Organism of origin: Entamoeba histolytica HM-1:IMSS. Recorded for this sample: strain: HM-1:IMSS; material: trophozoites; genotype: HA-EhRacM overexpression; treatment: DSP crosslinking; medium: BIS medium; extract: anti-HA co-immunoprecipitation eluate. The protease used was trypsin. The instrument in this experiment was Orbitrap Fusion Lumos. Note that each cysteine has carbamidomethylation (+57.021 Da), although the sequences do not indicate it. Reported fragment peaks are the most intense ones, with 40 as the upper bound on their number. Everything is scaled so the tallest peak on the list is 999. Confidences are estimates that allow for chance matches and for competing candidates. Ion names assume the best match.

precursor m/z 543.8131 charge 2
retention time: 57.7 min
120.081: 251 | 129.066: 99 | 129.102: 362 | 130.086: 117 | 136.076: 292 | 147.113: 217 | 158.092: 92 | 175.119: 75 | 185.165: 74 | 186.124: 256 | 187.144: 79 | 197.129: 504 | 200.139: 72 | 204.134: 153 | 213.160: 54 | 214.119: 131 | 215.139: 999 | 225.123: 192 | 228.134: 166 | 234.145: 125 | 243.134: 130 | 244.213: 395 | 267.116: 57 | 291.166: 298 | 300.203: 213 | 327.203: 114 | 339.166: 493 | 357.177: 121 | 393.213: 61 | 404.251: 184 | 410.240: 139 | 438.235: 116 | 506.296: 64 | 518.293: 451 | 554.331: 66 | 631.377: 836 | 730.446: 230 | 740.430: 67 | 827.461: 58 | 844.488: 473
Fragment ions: 215.14 = a2; 631.38 = y6; 339.17 = b3-H2O; 844.49 = y8; 518.29 = y5; 129.10 = y1-H2O; 291.17 = y3; 186.12 = y2-H2O; 730.45 = y7; 147.11 = y1; 225.12 = b2-H2O; 404.25 = y4; 228.13 = internal IN; 204.13 = y2; 214.12 = internal NV; 243.13 = b2; 357.18 = b3; 130.09 = y1-NH3; 438.24 = b4-H2O; 327.20 = internal INV; 185.17 = internal VI-CO; 200.14 = internal IN-CO; 827.46 = y8-NH3; 213.16 = internal VI
Best hit: EINVINLSGK, 99%
Modifications: none
Mass error: +3.3 ppm
Share of listed intensity explained: 71%
Taxon: Entamoeba histolytica
Order taken from the database: E1-I2